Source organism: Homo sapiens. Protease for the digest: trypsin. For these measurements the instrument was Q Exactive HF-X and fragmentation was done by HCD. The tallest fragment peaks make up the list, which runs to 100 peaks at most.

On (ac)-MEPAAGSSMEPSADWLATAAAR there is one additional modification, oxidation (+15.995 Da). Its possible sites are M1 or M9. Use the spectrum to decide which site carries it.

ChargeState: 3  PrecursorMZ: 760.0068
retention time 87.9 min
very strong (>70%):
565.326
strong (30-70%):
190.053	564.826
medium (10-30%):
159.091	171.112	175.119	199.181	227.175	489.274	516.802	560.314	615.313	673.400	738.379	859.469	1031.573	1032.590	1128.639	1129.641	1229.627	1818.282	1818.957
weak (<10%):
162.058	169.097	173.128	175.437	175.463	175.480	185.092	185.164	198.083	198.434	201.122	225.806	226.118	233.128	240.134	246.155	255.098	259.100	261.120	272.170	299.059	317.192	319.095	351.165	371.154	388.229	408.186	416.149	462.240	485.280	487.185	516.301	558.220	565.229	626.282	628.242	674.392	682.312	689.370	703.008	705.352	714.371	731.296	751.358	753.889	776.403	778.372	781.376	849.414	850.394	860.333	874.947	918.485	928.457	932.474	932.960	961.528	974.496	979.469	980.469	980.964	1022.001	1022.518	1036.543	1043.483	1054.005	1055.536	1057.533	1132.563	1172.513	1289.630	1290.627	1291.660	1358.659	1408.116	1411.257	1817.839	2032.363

The position is M1, as in (ac)-M(ox)EPAAGSSMEPSADWLATAAAR. b1 at 190.053, b4 at 487.185 and b5 at 558.220 can be matched with the modification on M1, but not with it on M9.

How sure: 99%
Peak annotations:
imm. W 159.091
a1 162.058
y1 175.119
b1 190.053
internal PAA 240.134
y2 246.155
b2-64 255.098
y3 317.192
b2 319.095
internal PSAD 371.154
y4 388.229
b3 416.149
b4 487.185
y5 489.274
b5 558.220
y6 560.314
y12^2 615.313
y7 673.400
y8 859.469
y9 974.496
y20^2 980.469
y20^2+i 980.964
y11 1132.563
y12 1229.627
y13 1358.659